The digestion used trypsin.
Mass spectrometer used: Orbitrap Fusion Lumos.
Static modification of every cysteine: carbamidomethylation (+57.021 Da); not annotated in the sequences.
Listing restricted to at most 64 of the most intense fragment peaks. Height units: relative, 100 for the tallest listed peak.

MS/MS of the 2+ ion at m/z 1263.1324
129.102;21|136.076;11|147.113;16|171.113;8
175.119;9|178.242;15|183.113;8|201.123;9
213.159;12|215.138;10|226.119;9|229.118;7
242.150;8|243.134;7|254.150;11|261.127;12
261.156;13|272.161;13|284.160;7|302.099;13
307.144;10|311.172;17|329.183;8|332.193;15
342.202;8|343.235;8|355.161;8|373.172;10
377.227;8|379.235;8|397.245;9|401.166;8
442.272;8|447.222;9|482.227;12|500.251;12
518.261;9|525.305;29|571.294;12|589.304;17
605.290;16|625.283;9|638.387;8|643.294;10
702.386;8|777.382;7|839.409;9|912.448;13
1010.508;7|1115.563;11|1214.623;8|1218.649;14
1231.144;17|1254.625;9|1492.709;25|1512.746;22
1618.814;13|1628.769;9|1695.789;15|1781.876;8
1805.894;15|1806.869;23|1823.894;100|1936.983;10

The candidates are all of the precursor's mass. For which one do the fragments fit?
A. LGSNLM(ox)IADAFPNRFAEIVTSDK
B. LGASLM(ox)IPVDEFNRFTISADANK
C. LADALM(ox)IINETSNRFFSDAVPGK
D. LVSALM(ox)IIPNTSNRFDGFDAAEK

The peptide is LGASLM(ox)IPVDEFNRFTISADANK (B). In terms of matched b and y ions, the counts are 2 for A, 16 for B, 2 for C and 3 for D.

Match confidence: confident, 99%
Peak labels:
129.102: y1-H2O
147.113: y1
171.113: b2
215.138: internal-TI
242.150: b3
261.127: internal-LM(ox)
261.156: y2
311.172: b4-H2O
329.183: b4
332.193: y3
442.272: b5
447.222: y4
500.251: y5-H2O
518.261: y5
525.305: b6-CH4SO
571.294: b6-H2O
589.304: b6
605.290: y6
638.387: b7-CH4SO
702.386: b7
912.448: y16²⁺
1231.144: prec-CH4SO²⁺
1254.625: prec-NH3²⁺
1512.746: y13
1805.894: y16-H2O
1806.869: y16-NH3
1823.894: y16
1936.983: y17
Apparently also in the isolation window: LSAIM(ox)ADNADYQVYITQGFVCK, 2+, precursor 1262.10. Ions: b2 201.123, b3 272.161, y2 307.144, y7 839.409, y9 1115.563, y10 1214.623